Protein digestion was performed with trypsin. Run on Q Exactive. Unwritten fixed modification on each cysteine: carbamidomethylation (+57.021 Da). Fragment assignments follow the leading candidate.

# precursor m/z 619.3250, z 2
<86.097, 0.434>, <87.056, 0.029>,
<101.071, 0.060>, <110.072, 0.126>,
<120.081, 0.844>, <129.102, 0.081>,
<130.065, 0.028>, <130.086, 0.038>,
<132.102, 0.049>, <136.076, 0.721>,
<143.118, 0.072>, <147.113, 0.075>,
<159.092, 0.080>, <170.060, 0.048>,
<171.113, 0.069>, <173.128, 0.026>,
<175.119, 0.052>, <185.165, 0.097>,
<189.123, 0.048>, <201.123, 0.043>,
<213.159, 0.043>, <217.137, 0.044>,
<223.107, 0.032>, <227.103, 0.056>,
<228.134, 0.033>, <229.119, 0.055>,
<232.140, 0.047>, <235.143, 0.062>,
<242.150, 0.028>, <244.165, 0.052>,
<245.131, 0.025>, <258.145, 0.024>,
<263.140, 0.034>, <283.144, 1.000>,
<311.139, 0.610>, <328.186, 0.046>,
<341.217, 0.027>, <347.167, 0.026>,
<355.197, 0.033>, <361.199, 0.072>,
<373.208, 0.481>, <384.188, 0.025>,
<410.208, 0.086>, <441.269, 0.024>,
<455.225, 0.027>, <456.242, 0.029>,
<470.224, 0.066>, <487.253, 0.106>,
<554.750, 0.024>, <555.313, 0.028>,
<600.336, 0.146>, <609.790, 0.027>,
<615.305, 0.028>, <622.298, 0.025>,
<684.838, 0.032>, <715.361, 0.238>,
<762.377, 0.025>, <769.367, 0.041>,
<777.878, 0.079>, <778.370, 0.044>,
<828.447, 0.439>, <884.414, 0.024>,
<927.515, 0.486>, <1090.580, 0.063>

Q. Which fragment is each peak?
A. y1+ +K 147.11, y3+ +PE 373.21, y4+ +N 487.25, y5+ +L 600.34, y6+ +D 715.36, y7+ +L 828.45, y8+ +V 927.52, y9+ +Y 1090.58, b2+ +FY 311.14, b3+ +V 410.21, y1-H2O+ 129.10, y1-NH3+ 130.09, y2-H2O+ 258.15, y3-H2O+ 355.20, y4-NH3+ 470.22, a2+ 283.14, internal VL-CO 185.17, internal LD-CO 201.12, internal VL 213.16, internal PE 227.10, internal LN 228.13, internal LD 229.12, internal YV-CO 235.14, internal YV 263.14, internal VLD 328.19, internal VLDL 441.27, internal LDLN 456.24, imm. L/I 86.10, imm. N 87.06, imm. F 120.08, imm. Y 136.08

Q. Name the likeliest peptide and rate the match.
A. FYVLDLNPEK
ID confidence: 99%

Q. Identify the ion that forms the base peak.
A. The peak at m/z 283.144 comes from a2+, that is, the first 2 residues (FY), charge 1+, minus CO.